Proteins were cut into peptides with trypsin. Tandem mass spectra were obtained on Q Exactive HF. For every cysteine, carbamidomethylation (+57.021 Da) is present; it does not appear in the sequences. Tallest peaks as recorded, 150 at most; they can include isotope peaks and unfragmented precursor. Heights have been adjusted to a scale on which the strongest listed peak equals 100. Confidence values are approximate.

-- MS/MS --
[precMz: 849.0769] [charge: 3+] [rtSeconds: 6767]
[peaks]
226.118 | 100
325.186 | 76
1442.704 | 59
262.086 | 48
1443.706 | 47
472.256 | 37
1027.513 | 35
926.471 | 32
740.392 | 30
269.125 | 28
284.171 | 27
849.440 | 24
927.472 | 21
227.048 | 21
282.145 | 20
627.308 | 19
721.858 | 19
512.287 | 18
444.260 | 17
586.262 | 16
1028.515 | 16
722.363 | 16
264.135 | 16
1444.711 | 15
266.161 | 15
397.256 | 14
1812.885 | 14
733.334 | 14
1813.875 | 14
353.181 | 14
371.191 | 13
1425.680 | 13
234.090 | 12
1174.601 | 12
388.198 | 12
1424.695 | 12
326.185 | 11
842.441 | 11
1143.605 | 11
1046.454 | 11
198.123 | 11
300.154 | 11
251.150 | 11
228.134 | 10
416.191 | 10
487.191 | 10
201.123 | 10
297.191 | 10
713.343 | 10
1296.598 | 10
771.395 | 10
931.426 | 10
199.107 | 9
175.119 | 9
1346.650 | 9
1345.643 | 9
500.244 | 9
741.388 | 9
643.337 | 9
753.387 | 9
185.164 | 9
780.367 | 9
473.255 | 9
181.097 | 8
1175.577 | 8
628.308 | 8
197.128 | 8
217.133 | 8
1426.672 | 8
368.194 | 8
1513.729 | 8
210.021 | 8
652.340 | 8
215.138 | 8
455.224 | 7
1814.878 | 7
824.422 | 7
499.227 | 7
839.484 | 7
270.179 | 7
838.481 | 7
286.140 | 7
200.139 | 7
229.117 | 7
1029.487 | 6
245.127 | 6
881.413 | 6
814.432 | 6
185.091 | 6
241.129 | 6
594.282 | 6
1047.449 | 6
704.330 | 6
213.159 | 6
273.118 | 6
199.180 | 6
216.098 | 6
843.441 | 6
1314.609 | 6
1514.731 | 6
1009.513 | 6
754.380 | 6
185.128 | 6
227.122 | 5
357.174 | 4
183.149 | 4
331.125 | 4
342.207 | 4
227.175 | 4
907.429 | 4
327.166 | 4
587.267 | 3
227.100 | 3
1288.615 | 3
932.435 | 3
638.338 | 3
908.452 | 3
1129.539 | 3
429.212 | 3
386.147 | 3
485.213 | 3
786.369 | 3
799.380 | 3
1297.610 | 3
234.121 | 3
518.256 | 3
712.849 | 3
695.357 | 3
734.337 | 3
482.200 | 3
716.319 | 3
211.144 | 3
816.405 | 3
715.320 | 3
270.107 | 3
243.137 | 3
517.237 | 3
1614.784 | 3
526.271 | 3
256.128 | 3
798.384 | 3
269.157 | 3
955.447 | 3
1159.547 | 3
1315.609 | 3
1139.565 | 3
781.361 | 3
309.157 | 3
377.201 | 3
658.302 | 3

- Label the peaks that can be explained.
  * 226.118 = int APG
* 227.122 = int APG isotope
* 234.090 = a2
* 262.086 = b2
* 266.161 = y2-H2O
* 269.125 = int PGN
* 282.145 = int PTT-H2O
* 284.171 = y2
* 300.154 = int PTT
* 325.186 = int PQV
* 327.166 = int TAPG
* 371.191 = int PTTA
* 386.147 = int CPQ
* 397.256 = y3
* 416.191 = int PGNF
* 455.224 = y7-NH3 2+
* 472.256 = int PQVF
* 473.255 = int PQVF isotope
* 485.213 = int CPQV
* 487.191 = b4
* 512.287 = y4
* 517.237 = int PGNFT
* 586.262 = b5
* 587.267 = b5 isotope
* 627.308 = y5
* 628.308 = y5 isotope
* 712.849 = y12-H2O 2+
* 713.343 = y12-NH3 2+
* 715.320 = b6-H2O
* 716.319 = b6-NH3
* 721.858 = y12 2+
* 722.363 = y12 2+ isotope
* 733.334 = b6
* 734.337 = b6 isotope
* 740.392 = y6
* 799.380 = y14-NH3 2+
* 908.452 = y7-H2O
* 926.471 = y7
* 927.472 = y7 isotope
* 931.426 = b8
* 932.435 = b8 isotope
* 1009.513 = y8-H2O
* 1027.513 = y8
* 1028.515 = y8 isotope
* 1174.601 = y9
* 1288.615 = y10
* 1345.643 = y11
* 1346.650 = y11 isotope
* 1424.695 = y12-H2O
* 1425.680 = y12-NH3
* 1426.672 = y12-NH3 isotope
* 1442.704 = y12
* 1443.706 = y12 isotope
* 1444.711 = y12 2nd isotope
* 1513.729 = y13
* 1514.731 = y13 isotope
* 1614.784 = y14
* 1812.885 = y16
* 1813.875 = y16 isotope
* 1814.878 = y16 2nd isotope

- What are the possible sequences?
  TCPQVFPTTAPGNFTWLDDLHK
P(correct): 99%

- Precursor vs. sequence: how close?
  The calculated m/z equals 849.0775; accordingly, the error equals -0.7 ppm.

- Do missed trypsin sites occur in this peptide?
  Zero.